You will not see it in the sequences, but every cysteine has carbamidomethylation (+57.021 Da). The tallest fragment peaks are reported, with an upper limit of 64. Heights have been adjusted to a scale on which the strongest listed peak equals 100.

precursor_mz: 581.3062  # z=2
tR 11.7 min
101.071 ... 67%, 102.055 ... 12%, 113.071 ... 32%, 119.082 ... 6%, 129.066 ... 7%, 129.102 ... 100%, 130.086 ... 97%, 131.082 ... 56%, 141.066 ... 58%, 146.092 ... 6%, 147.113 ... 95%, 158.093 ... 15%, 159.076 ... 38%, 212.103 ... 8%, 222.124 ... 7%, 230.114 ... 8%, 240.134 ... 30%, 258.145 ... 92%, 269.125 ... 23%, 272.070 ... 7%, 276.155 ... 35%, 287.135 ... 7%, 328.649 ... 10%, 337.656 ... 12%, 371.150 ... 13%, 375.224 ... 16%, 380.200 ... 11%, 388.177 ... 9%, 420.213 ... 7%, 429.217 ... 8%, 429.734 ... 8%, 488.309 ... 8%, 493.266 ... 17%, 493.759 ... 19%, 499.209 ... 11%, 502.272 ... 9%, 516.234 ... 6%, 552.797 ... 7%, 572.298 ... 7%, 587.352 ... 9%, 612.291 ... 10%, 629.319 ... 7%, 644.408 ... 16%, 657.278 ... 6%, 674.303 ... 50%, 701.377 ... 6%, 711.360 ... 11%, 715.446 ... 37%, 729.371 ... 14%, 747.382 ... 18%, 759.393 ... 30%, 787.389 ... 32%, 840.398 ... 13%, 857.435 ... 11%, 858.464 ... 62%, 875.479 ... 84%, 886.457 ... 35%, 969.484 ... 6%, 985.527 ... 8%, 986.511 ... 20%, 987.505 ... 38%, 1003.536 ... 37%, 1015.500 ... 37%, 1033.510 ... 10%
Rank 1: GTQCARIVEK
How sure: firm, 99%
Next best: n/a
Calculated monoisotopic mass: 1160.5972 Da; Precursor error: +0.6 ppm; Bond coverage: 9 of 9; Residues whose order the peaks leave open: none
Matched peaks: 129.102 y1-H2O | 130.086 y1-NH3 | 147.113 y1 | 258.145 y2-H2O | 875.479 y7 | 101.071 imm Q | 858.464 a8 | 141.066 b2-H2O | 131.082 a2 | 674.303 b6 | 987.505 a9 | 159.076 b2 | 1015.500 b9 | 1003.536 y8 | 715.446 y6 | 886.457 b8 | 276.155 y2 | 787.389 b7 | 759.393 a7 | 269.125 b3-H2O | 986.511 y8-NH3 | 493.759 y8-NH3^2 | 493.266 y8-H2O^2 | 375.224 y3 | 644.408 y5 | 337.656 b6^2 | 102.055 imm E | 328.649 b6-H2O^2 | 502.272 y8^2 | 388.177 CAR internal | 230.114 TQ internal | 488.309 y4 | 985.527 y8-H2O | 212.103 TQ-H2O internal | 572.298 precursor-H2O^2 | 287.135 b3 | 552.797 y9^2 | 657.278 b6-NH3 | 516.234 QCAR internal

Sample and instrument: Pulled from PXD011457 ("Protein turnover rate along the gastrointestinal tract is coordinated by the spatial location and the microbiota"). Origin (species): Mus musculus. Sample details: fraction: SAX fraction pH 11. Digestion: trypsin. For these spectra the fragmentation method was HCD.